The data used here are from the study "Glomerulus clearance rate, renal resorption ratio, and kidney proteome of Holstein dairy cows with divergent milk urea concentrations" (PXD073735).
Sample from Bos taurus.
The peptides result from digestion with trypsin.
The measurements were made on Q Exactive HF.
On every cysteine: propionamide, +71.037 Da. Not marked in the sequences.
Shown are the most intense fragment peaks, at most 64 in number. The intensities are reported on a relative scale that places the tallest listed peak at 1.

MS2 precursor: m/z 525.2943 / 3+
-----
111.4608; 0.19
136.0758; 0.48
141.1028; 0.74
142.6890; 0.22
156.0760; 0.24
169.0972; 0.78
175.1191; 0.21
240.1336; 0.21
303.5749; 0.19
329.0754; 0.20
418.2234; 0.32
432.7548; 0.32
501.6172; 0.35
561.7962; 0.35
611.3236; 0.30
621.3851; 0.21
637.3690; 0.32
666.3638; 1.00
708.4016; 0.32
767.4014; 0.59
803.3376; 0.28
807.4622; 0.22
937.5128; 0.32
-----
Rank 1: APALVNAAVTYSKP[Oxidation]R
Probability: 0.70
Measured neutral mass: 1572.861 Da
Matched peaks: y5+ = 666.3638, b2+ = 169.0972, a2+ = 141.1028, y6+ = 767.4014, y2-NH3++ = 136.0758, y14+++ = 501.6172, y10++ = 561.7962, y8+ = 937.5128, b7+ = 637.3690, b8+ = 708.4016, y11++ = 611.3236, b9+ = 807.4622, y1+ = 175.1191, b3+ = 240.1336